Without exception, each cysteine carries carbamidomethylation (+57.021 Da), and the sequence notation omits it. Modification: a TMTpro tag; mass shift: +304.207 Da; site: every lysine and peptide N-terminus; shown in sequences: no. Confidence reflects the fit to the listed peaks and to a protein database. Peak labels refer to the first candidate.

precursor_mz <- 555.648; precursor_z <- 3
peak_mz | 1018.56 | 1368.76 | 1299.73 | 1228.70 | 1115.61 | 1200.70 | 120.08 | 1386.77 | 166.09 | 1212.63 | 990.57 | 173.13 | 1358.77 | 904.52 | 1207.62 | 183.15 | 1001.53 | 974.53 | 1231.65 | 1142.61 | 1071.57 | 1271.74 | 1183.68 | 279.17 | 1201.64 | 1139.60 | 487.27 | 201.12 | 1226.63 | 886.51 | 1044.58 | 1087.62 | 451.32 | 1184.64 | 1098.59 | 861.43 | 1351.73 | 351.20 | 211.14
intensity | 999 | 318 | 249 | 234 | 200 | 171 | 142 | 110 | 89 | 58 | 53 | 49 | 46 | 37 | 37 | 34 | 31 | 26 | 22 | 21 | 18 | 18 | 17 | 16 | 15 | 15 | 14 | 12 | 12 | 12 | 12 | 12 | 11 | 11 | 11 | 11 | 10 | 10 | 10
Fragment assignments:
y1+: 166.09
y2+: 279.17
b6+: 904.52
b7+: 1018.56
b8+: 1115.61
b9+: 1228.70
b10+: 1299.73
b11+: 1386.77
b6-H2O+: 886.51
b7-NH3+: 1001.53
b8-NH3+: 1098.59
b11-H2O+: 1368.76
a7+: 990.57
a8+: 1087.62
a9+: 1200.70
a10+: 1271.74
a11+: 1358.77
int. SI-CO: 173.13
int. PI-CO: 183.15
int. SI: 201.12
int. PI: 211.14
Imm-F: 120.08
Ranked matches:
  GRPTSTNPIASIF 0.99
Theoretical neutral mass: 1663.9218 Da; Intensity explained: 90%; Backbone bonds with an ion: 7 of 12; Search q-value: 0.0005; Neutral mass: 1663.922 Da; Cleavage: one end was not made by the enzyme; Order taken from the database: G1-T6

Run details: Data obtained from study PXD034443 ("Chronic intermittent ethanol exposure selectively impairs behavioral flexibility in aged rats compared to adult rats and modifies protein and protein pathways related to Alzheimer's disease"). Sample species: Rattus norvegicus. Recorded for this sample: material: hippocampus; time: young adult (8 weeks old at start); tmt mix: ethanol gavage and water gavage rats; fraction: 10. Protein cleavage by trypsin. Acquisition instrument: Q Exactive HF.